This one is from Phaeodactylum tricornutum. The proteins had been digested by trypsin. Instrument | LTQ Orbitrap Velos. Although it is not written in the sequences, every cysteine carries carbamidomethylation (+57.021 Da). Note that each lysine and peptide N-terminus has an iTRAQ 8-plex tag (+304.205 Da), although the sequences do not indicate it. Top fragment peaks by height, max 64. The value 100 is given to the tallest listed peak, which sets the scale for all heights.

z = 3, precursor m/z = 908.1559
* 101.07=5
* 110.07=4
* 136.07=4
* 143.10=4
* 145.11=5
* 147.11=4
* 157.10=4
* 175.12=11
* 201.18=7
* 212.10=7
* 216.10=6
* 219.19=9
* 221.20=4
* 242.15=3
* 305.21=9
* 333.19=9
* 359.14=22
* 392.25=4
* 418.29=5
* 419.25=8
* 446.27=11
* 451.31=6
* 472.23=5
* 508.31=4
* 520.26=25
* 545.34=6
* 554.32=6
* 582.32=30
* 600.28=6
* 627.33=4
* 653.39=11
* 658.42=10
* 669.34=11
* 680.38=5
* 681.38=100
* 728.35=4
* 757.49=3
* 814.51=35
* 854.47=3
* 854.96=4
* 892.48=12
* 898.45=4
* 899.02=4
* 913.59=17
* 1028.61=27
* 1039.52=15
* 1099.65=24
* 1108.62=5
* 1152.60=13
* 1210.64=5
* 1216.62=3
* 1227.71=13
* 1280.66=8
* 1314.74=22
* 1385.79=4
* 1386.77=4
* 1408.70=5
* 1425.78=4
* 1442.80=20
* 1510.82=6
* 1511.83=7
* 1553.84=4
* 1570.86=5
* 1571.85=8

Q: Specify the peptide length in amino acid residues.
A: Residues: 23.

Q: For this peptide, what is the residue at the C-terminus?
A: R, arginine.

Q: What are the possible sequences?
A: NYVPNM(ox)IQGASQADVGVLVISAR
Estimated confidence: 0.99
Also possible: none found

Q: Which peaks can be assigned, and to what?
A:
y1 +R 175.12
y3 +SA 333.19
y4 +I 446.27
y5 +V 545.34
y6 +L 658.42
y7 +V 757.49
y8 +G 814.51
y9 +V 913.59
y10 +D 1028.61
y11 +A 1099.65
y12 +Q 1227.71
y13 +S 1314.74
y14 +A 1385.79
y15 +G 1442.80
y16 +Q 1570.86
b1 +N 419.25
b2 +Y 582.32
b3 +V 681.38
b5 +PN 892.48
b6 +M(ox) 1039.52
b7 +I 1152.60
b8 +Q 1280.66
b10 +GA 1408.70
y15-NH3 1425.78
y16-NH3 1553.84
a2 554.32
a3 653.39
int(VG) 157.10
int(PN) 212.10
int(SQ) 216.10
int(IQ) 242.15
int(PNM(ox)) 359.14
int(PNM(ox)IQ) 600.28
Imm-Q 101.07
Imm-Y 136.07
y16 13C 1571.85

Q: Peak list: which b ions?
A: b1, b2, b3, b5, b6, b7, b8 and b10.

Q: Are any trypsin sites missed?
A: No site was missed.

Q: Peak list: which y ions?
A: y1, y3, y4, y5, y6, y7, y8, y9, y10, y11, y12, y13, y14, y15 and y16.